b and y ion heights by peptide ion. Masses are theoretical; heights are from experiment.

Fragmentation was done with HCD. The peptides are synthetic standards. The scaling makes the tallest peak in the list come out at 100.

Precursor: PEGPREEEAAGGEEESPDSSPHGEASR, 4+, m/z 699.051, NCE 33
175.119 , 6 = y1
227.103 , 19 = b2
262.151 , 5 = y2
284.124 , 5 = b3
328.659 , 9 = y6++
333.188 , 12 = y3
377.186 , 23 = y7++
380.507 , 16 = y11+++
381.177 , 2 = b4
398.185 , 6 = b7++
409.518 , 4 = y12+++
420.702 , 5 = y8++
462.231 , 5 = y4
462.707 , 27 = b8++
464.218 , 23 = y9++
495.546 , 1 = y14+++
498.225 , 48 = b9++
519.252 , 32 = y5
521.731 , 12 = y10++
533.744 , 16 = b10++
537.278 , 1 = b5
562.254 , 12 = b11++
570.257 , 100 = y11++
590.765 , 10 = b12++
600.254 , 1 = y18+++
613.773 , 55 = y12++
655.286 , 15 = b13++
656.311 , 15 = y6
666.321 , 2 = b6
678.295 , 19 = y13++
719.808 , 9 = b14++
742.816 , 15 = y14++
753.364 , 49 = y7
784.329 , 5 = b15++
795.363 , 5 = b7
807.337 , 4 = y15++
827.845 , 4 = b16++
835.848 , 6 = y16++
840.396 , 17 = y8
856.367 , 5 = y25+++
864.359 , 11 = y17++
899.382 , 3 = y26+++
899.877 , 3 = y18++
924.406 , 16 = b8
927.428 , 14 = y9
935.396 , 1 = y19++
995.443 , 22 = b9
1042.455 , 6 = y10
1066.480 , 18 = b10
1123.501 , 9 = b11
1139.508 , 21 = y11
1180.523 , 6 = b12
1226.540 , 7 = y12
1309.566 , 5 = b13
1355.582 , 2 = y13
1438.608 , 2 = b14
1567.651 , 1 = b15

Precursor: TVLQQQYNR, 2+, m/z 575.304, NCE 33
175.119 , 9 = y1
201.123 , 54 = b2
289.162 , 10 = y2
314.207 , 7 = b3
418.704 , 3 = y6++
442.266 , 1 = b4
452.225 , 20 = y3
475.246 , 3 = y7++
580.284 , 28 = y4
708.342 , 73 = y5
836.401 , 61 = y6
949.485 , 100 = y7
1048.553 , 2 = y8

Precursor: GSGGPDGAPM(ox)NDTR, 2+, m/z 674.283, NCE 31
175.119 , 4 = y1
259.104 , 8 = b4
276.167 , 22 = y2
471.183 , 4 = b6
505.237 , 5 = y4
545.235 , 40 = y10++
573.746 , 13 = y11++
599.242 , 13 = b8
602.257 , 6 = y12++
749.325 , 100 = y6
820.362 , 14 = y7
877.383 , 20 = y8
992.410 , 6 = y9
1089.463 , 11 = y10

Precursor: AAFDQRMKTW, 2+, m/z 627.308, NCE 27
143.081 , 14 = b2
205.097 , 33 = y1
290.150 , 7 = b3
306.145 , 62 = y2
405.177 , 8 = b4
425.224 , 14 = y6++
434.240 , 9 = y3
474.740 , 16 = b8++
525.263 , 100 = b9++
556.271 , 60 = y8++
565.280 , 7 = y4
591.790 , 22 = y9++
820.377 , 15 = b7
849.440 , 29 = y6
948.472 , 83 = b8
964.467 , 32 = y7
1111.535 , 30 = y8

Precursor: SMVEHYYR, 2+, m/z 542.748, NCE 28
175.119 , 14 = y1
219.080 , 100 = b2
318.148 , 27 = b3
319.656 , 38 = y4++
338.182 , 20 = y2
384.177 , 19 = y5++
433.711 , 98 = y6++
447.191 , 6 = b4
499.232 , 36 = y7++
501.246 , 47 = y3
584.250 , 11 = b5
638.305 , 86 = y4
747.313 , 7 = b6
767.347 , 100 = y5
866.416 , 86 = y6
910.376 , 3 = b7
997.456 , 2 = y7

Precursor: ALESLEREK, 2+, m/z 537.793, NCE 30
147.113 , 5 = y1
185.128 , 58 = b2
276.155 , 2 = y2
314.171 , 9 = b3
381.211 , 8 = y6++
401.203 , 4 = b4
432.257 , 11 = y3
445.733 , 36 = y7++
502.275 , 29 = y8++
514.287 , 1 = b5
561.299 , 22 = y4
674.383 , 19 = y5
761.415 , 79 = y6
799.431 , 2 = b7
890.458 , 100 = y7
928.473 , 6 = b8
1003.542 , 2 = y8

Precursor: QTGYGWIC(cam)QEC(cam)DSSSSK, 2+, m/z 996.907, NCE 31
147.113 , 5 = y1
230.114 , 21 = b2
234.145 , 12 = y2
287.135 , 10 = b3
321.177 , 13 = y3
408.209 , 13 = y4
450.198 , 5 = b4
495.241 , 27 = y5
507.220 , 4 = b5
594.219 , 4 = y10++
610.268 , 14 = y6
650.761 , 1 = y11++
693.299 , 5 = b6
743.800 , 1 = y12++
770.299 , 31 = y7
772.311 , 1 = y13++
806.383 , 4 = b7
853.843 , 2 = y14++
882.354 , 3 = y15++
899.341 , 31 = y8
966.414 , 3 = b8
1027.400 , 22 = y9
1187.430 , 100 = y10
1300.514 , 52 = y11
1486.594 , 8 = y12
1543.615 , 16 = y13
1763.700 , 2 = y15

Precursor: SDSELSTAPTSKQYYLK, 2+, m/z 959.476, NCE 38
147.113 , 48 = y1
203.066 , 94 = b2
260.197 , 36 = y2
290.098 , 84 = b3
419.141 , 49 = b4
423.260 , 16 = y3
564.308 , 19 = y9++
586.324 , 35 = y4
714.382 , 48 = y5
842.477 , 18 = y6
929.509 , 24 = y7
1030.557 , 16 = y8
1127.609 , 100 = y9
1198.647 , 21 = y10
1299.694 , 14 = y11
1386.726 , 30 = y12

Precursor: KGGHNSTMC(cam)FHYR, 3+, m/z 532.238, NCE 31
175.119 , 46 = y1
186.124 , 6 = b2
238.124 , 20 = y3++
247.627 , 13 = b5++
291.143 , 21 = b6++
311.658 , 16 = y4++
338.182 , 45 = y2
341.667 , 27 = b7++
380.204 , 18 = b4
391.674 , 29 = y5++
407.187 , 19 = b8++
457.194 , 15 = y6++
475.241 , 79 = y3
487.203 , 20 = b9++
494.247 , 5 = b5
507.718 , 12 = y7++
551.234 , 7 = y8++
581.279 , 7 = b6
608.255 , 14 = y9++
622.310 , 79 = y4
629.266 , 14 = b11++
676.785 , 18 = y10++
682.327 , 22 = b7
705.296 , 7 = y11++
733.806 , 66 = y12++
782.340 , 100 = y5
813.367 , 17 = b8
913.381 , 49 = y6
973.398 , 5 = b9
1014.428 , 20 = y7
1101.460 , 14 = y8
1120.466 , 4 = b10
1215.503 , 11 = y9

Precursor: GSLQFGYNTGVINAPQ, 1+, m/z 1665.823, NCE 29
244.129 , 42 = y2
315.166 , 10 = y3
386.203 , 6 = b4
429.209 , 8 = y4
533.272 , 10 = b5
542.293 , 12 = y5
590.293 , 10 = b6
753.357 , 22 = b7
799.431 , 13 = y8
867.400 , 18 = b8
913.474 , 13 = y9
968.447 , 18 = b9
1025.469 , 14 = b10
1124.537 , 47 = b11
1133.559 , 9 = y11
1237.621 , 29 = b12
1280.627 , 13 = y12
1351.664 , 23 = b13
1422.701 , 100 = b14

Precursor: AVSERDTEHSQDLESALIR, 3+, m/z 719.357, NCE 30
171.113 , 18 = b2
175.119 , 40 = y1
258.145 , 12 = b3
288.203 , 7 = y2
401.287 , 6 = y3
472.324 , 9 = y4
513.236 , 66 = b9++
556.752 , 50 = b10++
559.356 , 49 = y5
620.781 , 27 = b11++
634.833 , 95 = y11++
658.315 , 18 = b6
678.295 , 100 = b12++
688.399 , 42 = y6
734.837 , 24 = b13++
749.878 , 10 = y13++
759.363 , 10 = b7
799.358 , 25 = b14++
801.483 , 49 = y7
842.874 , 8 = b15++
888.406 , 72 = b8
916.510 , 66 = y8
934.935 , 10 = b17++
993.480 , 33 = y17++
1025.465 , 25 = b9
1044.568 , 34 = y9
1131.600 , 46 = y10

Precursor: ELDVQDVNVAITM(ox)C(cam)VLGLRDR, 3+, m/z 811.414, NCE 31
175.119 , 33 = y1
243.134 , 16 = b2
358.161 , 46 = b3
457.229 , 8 = b4
618.813 , 8 = y10++
675.355 , 7 = y11++
710.874 , 30 = y12++
729.437 , 5 = y6
760.408 , 18 = y13++
817.429 , 47 = y14++
866.964 , 48 = y15++
924.477 , 87 = y16++
988.506 , 100 = y17++
1038.040 , 20 = y18++
1095.554 , 52 = y19++

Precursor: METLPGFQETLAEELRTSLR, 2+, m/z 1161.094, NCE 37
175.119 , 43 = y1
261.090 , 66 = b2
362.138 , 88 = b3
375.235 , 8 = y3
475.222 , 8 = b4
476.283 , 18 = y4
644.865 , 14 = y11++
745.468 , 16 = y6
923.987 , 100 = y16++
980.529 , 19 = y17++
1031.052 , 28 = y18++
1288.722 , 12 = y11
1846.966 , 17 = y16